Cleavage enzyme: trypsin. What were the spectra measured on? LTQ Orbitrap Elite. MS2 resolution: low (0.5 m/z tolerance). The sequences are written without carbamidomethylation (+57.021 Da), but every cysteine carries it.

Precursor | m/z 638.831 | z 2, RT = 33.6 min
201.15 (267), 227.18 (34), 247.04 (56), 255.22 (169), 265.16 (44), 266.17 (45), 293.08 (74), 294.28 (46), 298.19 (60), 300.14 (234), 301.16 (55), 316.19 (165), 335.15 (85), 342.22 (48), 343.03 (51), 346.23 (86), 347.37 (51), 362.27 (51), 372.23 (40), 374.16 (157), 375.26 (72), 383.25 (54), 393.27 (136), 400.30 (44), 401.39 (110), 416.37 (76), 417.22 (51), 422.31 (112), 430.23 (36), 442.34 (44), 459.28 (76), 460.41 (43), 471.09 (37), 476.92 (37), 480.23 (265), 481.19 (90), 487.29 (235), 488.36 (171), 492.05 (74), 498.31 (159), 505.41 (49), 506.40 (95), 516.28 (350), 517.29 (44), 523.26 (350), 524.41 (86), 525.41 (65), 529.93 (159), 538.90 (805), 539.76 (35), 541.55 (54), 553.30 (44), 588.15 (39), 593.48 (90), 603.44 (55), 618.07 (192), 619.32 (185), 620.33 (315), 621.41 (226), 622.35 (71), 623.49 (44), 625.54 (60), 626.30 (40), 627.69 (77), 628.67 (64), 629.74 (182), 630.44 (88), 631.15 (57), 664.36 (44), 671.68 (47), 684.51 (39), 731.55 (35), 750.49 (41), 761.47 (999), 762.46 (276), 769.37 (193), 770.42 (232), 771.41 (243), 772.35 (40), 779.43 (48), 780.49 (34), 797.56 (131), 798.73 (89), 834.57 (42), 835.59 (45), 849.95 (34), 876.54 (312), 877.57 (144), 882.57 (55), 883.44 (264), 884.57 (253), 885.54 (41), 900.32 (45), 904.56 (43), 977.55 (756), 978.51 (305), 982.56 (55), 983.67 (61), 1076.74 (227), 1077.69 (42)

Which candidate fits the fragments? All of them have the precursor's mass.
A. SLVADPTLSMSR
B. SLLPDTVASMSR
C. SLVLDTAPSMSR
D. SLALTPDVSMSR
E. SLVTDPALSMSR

Option E. Compare the matched b and y ions: 12 for A, 8 for B, 11 for C, 8 for D and 16 for E.

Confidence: high
Peak assignments: {"y3": 393.27, "y4": 480.23, "y5": 593.48, "y6": 664.36, "y7": 761.47, "y8": 876.54, "y9": 977.55, "y10": 1076.74, "y10++": 538.90, "b2": 201.15, "b3": 300.14, "b4": 401.39, "b5": 516.28, "b7": 684.51, "b8": 797.56, "b9": 884.57, "b4-H2O": 383.25, "b5-H2O": 498.31, "b8-H2O": 779.43, "parent-H2O++": 629.74, "y4 13C": 481.19, "b5 13C": 517.29, "y7 13C": 762.46, "y8 13C": 877.57, "b9 13C": 885.54, "y9 13C": 978.51, "y10 13C": 1077.69}